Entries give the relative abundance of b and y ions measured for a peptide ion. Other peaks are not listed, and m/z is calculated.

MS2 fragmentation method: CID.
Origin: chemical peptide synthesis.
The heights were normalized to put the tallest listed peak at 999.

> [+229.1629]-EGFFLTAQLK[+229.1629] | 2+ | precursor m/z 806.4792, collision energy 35
359.213	330	b1
376.276	569	y1
416.234	240	b2
489.360	470	y2
563.303	669	b3
617.418	460	y3
627.376	10	y9^2+
688.456	689	y4
710.371	969	b4
789.503	999	y5
823.455	599	b5
902.587	639	y6
924.503	490	b6
995.540	300	b7
1049.656	599	y7
1123.599	549	b8
1196.724	130	y8
1236.683	330	b9
1253.745	440	y9

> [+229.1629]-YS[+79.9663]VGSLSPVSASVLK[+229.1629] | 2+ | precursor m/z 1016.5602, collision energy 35
376.276	380	y1
393.234	180	b1
489.360	300	y2
560.232	110	b2
588.428	120	y3
658.903	30	y11^2+
659.300	70	b3
675.460	260	y4
687.414	110	y12^2+
716.322	130	b4
746.497	150	y5
803.354	40	b5
820.447	20	y14^2+
833.529	410	y6
916.438	90	b6
932.598	110	y7
1003.470	30	b7
1029.651	999	y8
1100.523	40	b8
1116.683	869	y9
1199.591	140	b9
1229.767	250	y10
1286.623	20	b10
1316.799	200	y11
1357.660	30	b11
1373.820	719	y12
1444.692	10	b12
1472.889	300	y13
1543.761	40	b13
1639.887	60	y14
1656.845	100	b14

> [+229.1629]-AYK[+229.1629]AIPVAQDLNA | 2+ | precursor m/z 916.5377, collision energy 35
301.207	10	b1
551.855	20	b6^2+
560.267	10	y5
601.389	120	b7^2+
631.305	20	y6
636.908	70	b8^2+
700.937	110	b9^2+
758.450	999	b10^2+
814.992	460	b11^2+
821.529	60	b3
827.426	340	y8
872.014	729	b12^2+
892.566	150	b4
940.510	20	y9
1005.650	739	b5
1201.771	110	b7
1272.808	70	b8
1400.867	20	b9
1531.868	10	y12

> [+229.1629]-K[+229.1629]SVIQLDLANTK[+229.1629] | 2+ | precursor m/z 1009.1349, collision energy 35
376.276	100	y1
477.323	100	y2
564.381	10	b6^2+
587.428	200	b1
591.366	160	y3
621.895	100	b7^2+
622.874	20	y9^2+
662.403	120	y4
674.460	70	b2
678.437	40	b8^2+
713.955	60	b9^2+
770.977	30	b10^2+
773.529	180	b3
775.488	779	y5
821.501	30	b11^2+
886.613	220	b4
890.514	150	y6
1014.671	100	b5
1127.755	140	b6
1131.657	130	y8
1242.782	999	b7
1244.741	220	y9
1343.810	60	y10
1355.866	110	b8
1426.903	160	b9
1430.842	300	y11
1540.946	150	b10
1641.994	70	b11

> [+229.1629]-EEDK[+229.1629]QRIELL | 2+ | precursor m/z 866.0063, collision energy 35
359.213	90	b1
374.229	10	y3
487.313	10	y4
488.255	110	b2
544.803	20	b5^2+
564.869	849	y7^2+
603.282	789	b3
622.854	270	b6^2+
643.414	30	y5
679.396	140	b7^2+
686.904	180	y9^2+
743.917	999	b8^2+
771.472	70	y6
800.459	559	b9^2+
960.540	30	b4
1088.599	50	b5
1128.730	609	y7
1243.757	90	y8
1244.700	40	b6
1372.800	60	y9

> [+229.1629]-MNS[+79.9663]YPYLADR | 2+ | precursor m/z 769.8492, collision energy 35
290.146	50	y2
361.211	210	b1
449.227	10	y7^2+
474.267	170	y4
475.254	220	b2
532.726	30	y8^2+
637.330	80	y5
642.252	160	b3
734.383	629	y6
805.315	30	b4
897.446	999	y7
1064.445	110	y8
1065.431	120	b6
1178.488	140	y9
1249.553	130	b8
1364.579	260	b9

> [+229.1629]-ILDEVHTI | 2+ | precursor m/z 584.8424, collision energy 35
233.150	30	y2
343.254	30	b1
370.208	90	y3
456.338	50	b2
469.277	999	y4
519.295	789	b7^2+
571.365	230	b3
598.320	70	y5
700.408	390	b4
713.346	20	y6
799.476	709	b5
826.430	20	y7
936.535	90	b6

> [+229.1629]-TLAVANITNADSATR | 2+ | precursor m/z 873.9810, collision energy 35
331.218	220	b1
347.204	30	y3
434.236	869	y4
444.302	440	b2
515.339	909	b3
531.762	20	y10^2+
549.263	40	y5
614.407	749	b4
616.815	10	y12^2+
620.300	90	y6
685.445	430	b5
708.876	10	y14^2+
734.343	130	y7
799.488	460	b6
835.390	519	y8
912.572	410	b7
948.474	180	y9
1013.619	140	b8
1062.517	549	y10
1127.662	100	b9
1133.555	999	y11
1198.699	110	b10
1232.623	759	y12
1303.660	509	y13
1313.726	669	b11
1400.758	40	b12
1416.744	290	y14
1471.795	30	b13
1572.843	140	b14

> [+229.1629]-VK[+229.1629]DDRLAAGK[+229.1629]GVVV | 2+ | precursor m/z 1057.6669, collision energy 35
329.239	20	b1
599.895	40	y10^2+
628.890	20	b7^2+
657.409	80	y11^2+
686.497	100	b2
714.922	20	y12^2+
730.502	40	y5
787.524	110	y6
801.523	879	b3
858.561	100	y7
871.548	290	b10^2+
893.551	60	y13^2+
900.059	500	b11^2+
916.550	699	b4
929.598	70	y8
949.593	999	b12^2+
999.127	529	b13^2+
1042.682	50	y9
1072.651	40	b5
1185.736	30	b6
1198.783	699	y10
1256.773	70	b7
1313.810	659	y11
1327.810	70	b8
1384.831	50	b9
1428.837	60	y12
1786.095	30	y13

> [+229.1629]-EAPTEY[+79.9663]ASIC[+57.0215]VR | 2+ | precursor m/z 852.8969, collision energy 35
274.187	30	y2
359.213	649	b1
430.250	759	b2
434.218	290	y3
474.704	20	y7^2+
527.303	40	b3
547.302	110	y4
589.749	20	y9^2+
628.350	100	b4
634.334	130	y5
638.276	60	y10^2+
673.794	50	y11^2+
705.371	100	y6
757.393	280	b5
948.401	230	y7
1000.423	90	b6
1071.460	120	b7
1077.443	50	y8
1158.492	70	b8
1178.491	150	y9
1271.576	100	b9
1275.544	999	y10
1346.581	410	y11
1431.606	60	b10
1530.675	170	b11

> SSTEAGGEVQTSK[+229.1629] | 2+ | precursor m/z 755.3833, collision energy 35
376.276	260	y1
405.162	40	b4
463.308	410	y2
476.199	100	b5
489.277	10	y7^2+
533.220	60	b6
553.306	140	y9^2+
564.355	460	y3
590.242	70	b7
617.827	50	y10^2+
668.351	250	y11^2+
692.414	999	y4
711.867	140	y12^2+
719.284	270	b8
791.482	679	y5
818.353	340	b9
920.525	120	y6
946.411	200	b10
977.547	320	y7
1034.568	619	y8
1047.459	180	b11
1105.605	260	y9
1134.491	210	b12
1234.648	10	y10
1335.695	40	y11

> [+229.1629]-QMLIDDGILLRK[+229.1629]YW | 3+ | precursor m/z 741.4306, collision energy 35
358.229	40	b1
489.269	40	b2
554.347	10	y6^2+
602.353	60	b3
639.400	999	y8^2+
696.914	470	y9^2+
715.437	40	b4
725.418	40	y3
749.437	10	b11^2+
754.427	20	y10^2+
810.969	30	y11^2+
830.464	210	b5
867.511	50	y12^2+
933.031	130	y13^2+
945.491	290	b6
1002.513	50	b7
1115.597	30	b8
1277.793	20	y8

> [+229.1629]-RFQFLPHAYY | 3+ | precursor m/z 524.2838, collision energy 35
182.081	12	y1
345.145	162	y2
386.271	999	b1
416.182	25	y3
461.279	150	b5^2+
509.805	150	b6^2+
578.335	800	b7^2+
613.853	487	b8^2+
695.385	62	b9^2+
921.551	25	b5

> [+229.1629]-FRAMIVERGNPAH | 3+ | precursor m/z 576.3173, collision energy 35
267.173	12	b2^2+
324.167	12	y3
495.231	24	y5
538.810	36	b7^2+
562.287	48	y10^2+
616.860	24	b8^2+
645.371	24	b9^2+
702.393	96	b10^2+
750.919	108	b11^2+
786.438	999	b12^2+